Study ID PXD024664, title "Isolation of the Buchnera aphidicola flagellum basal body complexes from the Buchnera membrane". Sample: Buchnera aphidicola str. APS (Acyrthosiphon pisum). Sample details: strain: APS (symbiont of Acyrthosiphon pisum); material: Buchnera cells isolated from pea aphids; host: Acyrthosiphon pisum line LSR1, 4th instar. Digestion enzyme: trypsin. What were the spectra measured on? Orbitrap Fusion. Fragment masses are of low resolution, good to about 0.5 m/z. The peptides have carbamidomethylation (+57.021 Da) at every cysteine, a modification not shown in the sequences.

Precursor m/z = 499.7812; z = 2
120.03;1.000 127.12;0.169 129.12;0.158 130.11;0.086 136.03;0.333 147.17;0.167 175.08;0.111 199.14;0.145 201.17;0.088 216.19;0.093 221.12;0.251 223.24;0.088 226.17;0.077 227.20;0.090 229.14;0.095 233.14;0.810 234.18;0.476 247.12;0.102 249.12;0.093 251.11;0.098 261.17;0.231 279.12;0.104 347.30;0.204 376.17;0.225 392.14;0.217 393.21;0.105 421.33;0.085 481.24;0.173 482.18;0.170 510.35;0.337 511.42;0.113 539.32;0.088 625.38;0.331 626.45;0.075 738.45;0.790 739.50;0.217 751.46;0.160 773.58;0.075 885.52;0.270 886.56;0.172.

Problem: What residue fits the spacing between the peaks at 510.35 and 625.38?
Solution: The residue mass of aspartate (D) is 115.03, which matches the gap of 115.03.

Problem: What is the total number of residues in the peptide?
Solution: The peptide has 8 residues.

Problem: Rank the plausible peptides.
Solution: {"LFIDYLSK": "99%"}

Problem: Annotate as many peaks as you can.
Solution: 120.03: F immonium, 233.14: a2, 738.45: y6, 510.35: y4, 136.03: Y immonium, 625.38: y5, 885.52: y7, 261.17: b2, 739.50: y6 13C, 347.30: y3, 886.56: y7 13C, 147.17: y1, 129.12: y1-H2O, 511.42: y4 13C, 216.19: y2-H2O, 626.45: y5 13C